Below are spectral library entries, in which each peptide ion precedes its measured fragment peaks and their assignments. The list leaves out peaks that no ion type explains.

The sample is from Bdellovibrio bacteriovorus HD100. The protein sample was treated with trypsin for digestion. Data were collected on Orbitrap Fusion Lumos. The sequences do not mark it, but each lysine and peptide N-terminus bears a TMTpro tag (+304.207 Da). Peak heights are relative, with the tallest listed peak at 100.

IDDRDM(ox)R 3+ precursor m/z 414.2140
258.156:62 [y2-CH4SO]
305.215:13 [tag ion]
322.154:16 [y2]
322.658:100 [y5-CH4SO 2+]
354.659:15 [y5 2+]
373.181:11 [y3-CH4SO]
392.881:36 [p-CH4SO 3+]
418.297:12 [b1]
460.242:17 [b5 2+]
533.324:39 [b2]
648.350:8 [b3]
Confidence: probable